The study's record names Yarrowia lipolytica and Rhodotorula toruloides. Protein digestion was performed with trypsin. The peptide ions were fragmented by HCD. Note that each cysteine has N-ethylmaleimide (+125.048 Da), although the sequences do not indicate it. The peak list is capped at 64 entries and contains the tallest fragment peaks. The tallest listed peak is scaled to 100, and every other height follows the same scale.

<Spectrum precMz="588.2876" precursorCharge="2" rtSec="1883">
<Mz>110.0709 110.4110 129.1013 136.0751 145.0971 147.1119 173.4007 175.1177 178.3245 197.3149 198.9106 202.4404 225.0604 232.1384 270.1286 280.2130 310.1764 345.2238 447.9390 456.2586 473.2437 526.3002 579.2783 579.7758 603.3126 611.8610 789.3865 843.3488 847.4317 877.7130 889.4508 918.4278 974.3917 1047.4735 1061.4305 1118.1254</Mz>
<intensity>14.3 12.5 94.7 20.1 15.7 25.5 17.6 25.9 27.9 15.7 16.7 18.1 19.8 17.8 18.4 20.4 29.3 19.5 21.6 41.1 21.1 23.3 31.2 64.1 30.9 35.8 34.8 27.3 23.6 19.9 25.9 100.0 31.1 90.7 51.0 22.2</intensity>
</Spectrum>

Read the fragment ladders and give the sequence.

The precursor m/z of 588.2876 at charge 2+ translates to a neutral mass of 1174.561 Da.

y series | from C-terminus | start H2O + H+ (19.018):
y1 175.1177: +156.0999 = R
y3 345.2238: +170.1061 = tentatively A + V, or G + L/I, order unknown
y5 603.3126: +258.0888 = a mass that would fit E + E
y6 789.3865: +186.0739 = W
y7 918.4278: +129.0413 = E
y8 1047.4735: +129.0457 = E
The whole peptide (MH+) lies 128.09 above the last y ion, matching K

So far the sequence reads KEEW(258.0888 Da)(170.1061 Da)R, with masses in place of the unread parts.

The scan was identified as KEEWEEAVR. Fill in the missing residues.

The gap of 258.0888 is EE, calculated 258.085.
The gap of 170.1061 is AV, calculated 170.106.
Its calculated mass is 1174.562 Da, and the precursor gives 1174.561.

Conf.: confident
What each peak is: 175.1177 (y1+), 345.2238 (y3+), 603.3126 (y5+), 789.3865 (y6+), 918.4278 (y7+), 1047.4735 (y8+), 456.2586 (y4-H2O+), 579.2783 (p-H2O++), 579.7758 (p-NH3++)